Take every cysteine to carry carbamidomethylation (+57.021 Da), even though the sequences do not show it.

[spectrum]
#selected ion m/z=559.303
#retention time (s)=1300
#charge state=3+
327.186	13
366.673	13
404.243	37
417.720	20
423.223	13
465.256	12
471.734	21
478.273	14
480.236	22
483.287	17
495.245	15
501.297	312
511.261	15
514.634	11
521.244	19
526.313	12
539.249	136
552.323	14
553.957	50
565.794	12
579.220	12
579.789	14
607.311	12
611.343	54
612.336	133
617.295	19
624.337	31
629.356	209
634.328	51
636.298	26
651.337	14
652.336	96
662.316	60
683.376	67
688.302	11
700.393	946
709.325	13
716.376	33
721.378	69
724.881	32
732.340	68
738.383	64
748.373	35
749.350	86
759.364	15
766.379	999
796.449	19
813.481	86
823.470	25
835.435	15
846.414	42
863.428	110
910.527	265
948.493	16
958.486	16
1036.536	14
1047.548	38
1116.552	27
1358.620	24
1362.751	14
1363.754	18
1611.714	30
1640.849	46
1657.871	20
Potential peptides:
1) NISHSINPLAQPSGLK (confidence 0.99)
PTMs: none | Molecular formula: C73H122N22O23 | Calculated monoisotopic mass: 1674.9053 Da | Explained intensity: 77% | Cleavages seen: 8 of 15 | Taxon: Periconia digitata | Precursor neutral mass: 1674.887 Da | Residues the ladder does not order: N1-S5, S13-K16
Marked peaks: 404.24: y4, 483.29: y5-18, 501.30: y5, 511.26: a5, 521.24: b5-18, 539.25: b5, 579.79: b11-17^2+, 611.34: y6-18, 624.34: a6, 629.36: y6, 634.33: b6-18, 652.34: b6, 700.39: y7, 716.38: y14-17^2+, 738.38: a7, 748.37: b7-18, 749.35: b7-17, 766.38: b7, 796.45: y8-17, 813.48: y8, 835.44: a8, 863.43: b8, 910.53: y9, 1047.55: b10

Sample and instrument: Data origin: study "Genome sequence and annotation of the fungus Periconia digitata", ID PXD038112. Sample from Periconia digitata. Mycelium ground in liquid nitrogen, sequential Tris/NaCl/urea/guanidine extraction, reduction, alkylation, trypsin digestion, C18 cleanup; nanoUHPLC timsTOF Pro PASEF DDA, Aurora C18 column, 57 min gradient. Sample details: strain: Y3 (CNCM I-4278); material: mycelium. Digestion protease: trypsin. Acquisition instrument: timsTOF Pro.